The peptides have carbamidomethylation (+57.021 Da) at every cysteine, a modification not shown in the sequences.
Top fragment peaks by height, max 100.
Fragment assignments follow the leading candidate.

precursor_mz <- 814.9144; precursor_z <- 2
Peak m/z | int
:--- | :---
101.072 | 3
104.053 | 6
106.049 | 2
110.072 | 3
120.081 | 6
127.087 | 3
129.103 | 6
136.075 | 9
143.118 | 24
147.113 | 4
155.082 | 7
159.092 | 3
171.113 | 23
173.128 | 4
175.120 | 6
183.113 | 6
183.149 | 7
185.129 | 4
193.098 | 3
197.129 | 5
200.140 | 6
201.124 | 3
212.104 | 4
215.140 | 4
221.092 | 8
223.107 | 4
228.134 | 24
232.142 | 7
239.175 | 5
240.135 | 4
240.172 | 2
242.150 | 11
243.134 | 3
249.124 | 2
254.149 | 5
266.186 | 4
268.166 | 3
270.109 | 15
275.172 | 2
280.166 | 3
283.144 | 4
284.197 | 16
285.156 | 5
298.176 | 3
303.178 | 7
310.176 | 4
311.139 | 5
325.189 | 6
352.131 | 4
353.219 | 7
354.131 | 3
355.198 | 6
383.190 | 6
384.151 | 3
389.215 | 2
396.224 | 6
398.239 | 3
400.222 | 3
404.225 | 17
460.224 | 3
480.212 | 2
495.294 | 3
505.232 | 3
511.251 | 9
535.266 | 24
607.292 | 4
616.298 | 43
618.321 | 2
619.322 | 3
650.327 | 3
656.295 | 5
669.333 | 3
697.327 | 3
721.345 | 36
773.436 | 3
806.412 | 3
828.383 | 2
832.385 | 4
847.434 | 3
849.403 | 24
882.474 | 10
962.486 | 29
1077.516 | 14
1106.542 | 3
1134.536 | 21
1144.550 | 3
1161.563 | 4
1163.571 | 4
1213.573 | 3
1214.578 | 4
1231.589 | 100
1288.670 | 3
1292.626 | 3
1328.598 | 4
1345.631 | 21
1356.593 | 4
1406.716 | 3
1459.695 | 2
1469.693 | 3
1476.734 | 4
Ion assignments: y11 (1231.589) | y11^2+ (616.298) | y6 (721.345) | y8 (962.486) | internal-IN (228.134) | y7 (849.403) | y5 (535.266) | a2 (143.118) | b2 (171.113) | y10 (1134.536) | y12 (1345.631) | y4 (404.225) | b3 (284.197) | internal-PGD (270.109) | y9 (1077.516) | internal-LQ (242.150) | internal-PGDLQ (511.251) | y3 (303.178) | internal-PG (155.082) | y2 (232.142) | y1 (175.120) | imm(M) (104.053) | internal-IN-CO (200.140) | internal-INP (325.189) | internal-PGDL (383.190) | y7-NH3 (832.385) | internal-NP (212.104) | y12-NH3 (1328.598) | y11-H2O isotope (1214.578) | y11-H2O^2+ (607.292) | b3-H2O (266.186) | internal-NPGD (384.151) | imm(W) (159.092) | y11-H2O (1213.573) | b5 (495.294) | b4 (398.239) | imm(Q) (101.072) | internal-PGDLQW (697.327) | internal-PG-CO (127.087)
Match: GIINPGDLQWMTAGR (confident, 99%)
Mods: none | Error: +0.1 ppm | Source protein: Pirin (DPMN_106770, A0A9D4QK49) | Location: 56-70 | Precursor neutral mass: 1627.814 Da | Residues whose order the peaks leave open: G1-I2

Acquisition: Taxon: Dreissena rostriformis bugensis. The sample: material: digestive gland. Digest: trypsin. Measured on Q Exactive HF-X.